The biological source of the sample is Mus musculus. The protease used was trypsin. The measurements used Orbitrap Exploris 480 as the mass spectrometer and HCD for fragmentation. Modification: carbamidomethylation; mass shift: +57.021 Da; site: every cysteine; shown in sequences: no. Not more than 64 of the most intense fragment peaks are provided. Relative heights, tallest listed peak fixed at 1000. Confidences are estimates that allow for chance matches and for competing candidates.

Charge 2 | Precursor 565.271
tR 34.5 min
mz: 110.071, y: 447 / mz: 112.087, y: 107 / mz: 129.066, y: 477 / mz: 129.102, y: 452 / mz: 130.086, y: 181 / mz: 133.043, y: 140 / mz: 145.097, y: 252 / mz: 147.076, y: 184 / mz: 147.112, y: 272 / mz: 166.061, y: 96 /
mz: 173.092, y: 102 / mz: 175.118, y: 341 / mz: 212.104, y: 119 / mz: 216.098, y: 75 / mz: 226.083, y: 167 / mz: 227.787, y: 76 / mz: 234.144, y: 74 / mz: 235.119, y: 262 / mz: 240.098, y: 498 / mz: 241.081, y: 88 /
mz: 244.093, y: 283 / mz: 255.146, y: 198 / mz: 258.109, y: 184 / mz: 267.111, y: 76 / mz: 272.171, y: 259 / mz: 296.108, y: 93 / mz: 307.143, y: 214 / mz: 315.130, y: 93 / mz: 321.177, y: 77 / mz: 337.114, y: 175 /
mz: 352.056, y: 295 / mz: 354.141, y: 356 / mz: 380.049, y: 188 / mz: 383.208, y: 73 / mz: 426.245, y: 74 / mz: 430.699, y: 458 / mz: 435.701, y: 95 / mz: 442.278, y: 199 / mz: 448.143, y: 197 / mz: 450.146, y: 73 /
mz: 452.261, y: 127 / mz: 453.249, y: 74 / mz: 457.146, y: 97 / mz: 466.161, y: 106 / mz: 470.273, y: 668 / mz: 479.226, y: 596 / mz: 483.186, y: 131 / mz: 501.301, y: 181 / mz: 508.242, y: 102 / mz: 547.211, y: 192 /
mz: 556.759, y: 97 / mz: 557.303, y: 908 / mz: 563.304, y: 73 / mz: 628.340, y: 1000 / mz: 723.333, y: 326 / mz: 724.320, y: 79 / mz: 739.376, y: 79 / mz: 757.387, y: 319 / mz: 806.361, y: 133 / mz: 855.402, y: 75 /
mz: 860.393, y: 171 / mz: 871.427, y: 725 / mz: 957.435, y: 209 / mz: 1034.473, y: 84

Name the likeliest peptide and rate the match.
TAPHCLESSK
Posterior probability: 98%

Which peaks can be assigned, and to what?
479.226  y8++
430.699  y7++
129.102  y1-H2O
110.071  imm. H
723.333  y6
147.112  y1
145.097  a2
957.435  y8
130.086  y1-NH3
860.393  y7
133.043  imm. C(cam)
173.092  b2
556.759  precursor-NH3++
321.177  y3
234.144  y2
563.304  y5
Likely co-fragmented peptide: EQNEASPTPR, charge 2, m/z 564.77; its peaks: y1 175.118, b2 258.109, y2 272.171, y4 470.273, y5 557.303, y6 628.340, y7 757.387, y8 871.427